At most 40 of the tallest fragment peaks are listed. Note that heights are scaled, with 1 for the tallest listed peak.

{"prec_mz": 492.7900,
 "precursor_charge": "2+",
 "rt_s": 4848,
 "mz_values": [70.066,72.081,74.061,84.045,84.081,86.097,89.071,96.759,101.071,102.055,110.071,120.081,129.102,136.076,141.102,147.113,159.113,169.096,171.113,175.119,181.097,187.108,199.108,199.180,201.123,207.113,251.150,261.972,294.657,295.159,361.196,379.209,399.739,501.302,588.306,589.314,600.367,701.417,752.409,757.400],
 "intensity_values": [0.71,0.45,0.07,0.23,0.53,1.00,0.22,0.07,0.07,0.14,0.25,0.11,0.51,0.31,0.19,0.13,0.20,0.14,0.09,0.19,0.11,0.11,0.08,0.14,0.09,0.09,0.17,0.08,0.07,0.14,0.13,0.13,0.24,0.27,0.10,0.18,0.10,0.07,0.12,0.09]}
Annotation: 147.113 = y1 +K; 501.302 = y5; 600.367 = y6 +V; 701.417 = y7 +T; 399.739 = y8^2 +P; 187.108 = b2 +VS; 129.102 = y1-18; 169.096 = b2-18; 159.113 = a2; 70.066 = imm(P); 72.081 = imm(V); 74.061 = imm(T); 84.081 = imm(K-17)
Putative peptide: VSPTVPVASK (secure, 99%)
Calculated monoisotopic mass: 983.5651 Da
Precursor mass error: +0.3 ppm
Matched intensity: 43%
Cleavages seen: 5 of 9
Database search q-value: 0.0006
Precursor neutral mass: 983.565 Da

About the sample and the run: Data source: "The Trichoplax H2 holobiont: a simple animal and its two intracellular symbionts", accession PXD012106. The sample originates from Trichoplax sp. H2. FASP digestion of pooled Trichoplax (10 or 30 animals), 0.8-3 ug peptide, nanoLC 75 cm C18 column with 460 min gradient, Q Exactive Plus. The sample: material: whole animals. Proteins were cut into peptides with trypsin. Precursor fragmentation: HCD.